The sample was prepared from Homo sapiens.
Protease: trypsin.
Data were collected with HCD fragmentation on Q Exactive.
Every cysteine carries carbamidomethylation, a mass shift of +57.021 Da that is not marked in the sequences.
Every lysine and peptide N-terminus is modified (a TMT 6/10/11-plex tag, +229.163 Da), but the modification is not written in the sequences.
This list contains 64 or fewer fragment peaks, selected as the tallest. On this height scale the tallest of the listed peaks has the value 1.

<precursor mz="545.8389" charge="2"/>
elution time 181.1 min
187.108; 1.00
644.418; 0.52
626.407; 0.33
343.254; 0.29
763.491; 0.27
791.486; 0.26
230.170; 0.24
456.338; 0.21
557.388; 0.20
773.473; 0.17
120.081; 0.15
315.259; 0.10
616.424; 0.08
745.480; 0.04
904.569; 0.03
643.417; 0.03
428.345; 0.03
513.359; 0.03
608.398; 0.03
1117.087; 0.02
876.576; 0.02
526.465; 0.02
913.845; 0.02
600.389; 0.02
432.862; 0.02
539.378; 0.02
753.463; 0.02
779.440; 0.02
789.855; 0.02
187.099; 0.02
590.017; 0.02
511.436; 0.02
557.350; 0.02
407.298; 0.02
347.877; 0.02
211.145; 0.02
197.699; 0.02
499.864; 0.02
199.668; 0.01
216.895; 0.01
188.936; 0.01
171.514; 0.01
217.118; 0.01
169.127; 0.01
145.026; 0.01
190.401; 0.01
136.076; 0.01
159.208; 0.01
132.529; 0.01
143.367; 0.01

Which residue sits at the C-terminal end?
A, that is, alanine.

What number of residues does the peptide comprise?
It contains 8 residues.

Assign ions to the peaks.
187.108 → y2+
343.254 → b1+
456.338 → b2+
557.388 → b3+
644.418 → b4+
791.486 → b5+
904.569 → b6+
539.378 → b3-H2O+
626.407 → b4-H2O+
773.473 → b5-H2O+
315.259 → a1+
428.345 → a2+
616.424 → a4+
763.491 → a5+
876.576 → a6+
211.145 → internal LP
120.081 → immonium F
230.170 → cleaved tag

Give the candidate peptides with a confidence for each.
LLTSFLPA
Match confidence: 0.98

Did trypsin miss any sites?
None were missed.

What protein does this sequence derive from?
Amino acid transporter heavy chain SLC3A2 (SLC3A2, P08195), residues 440 to 447.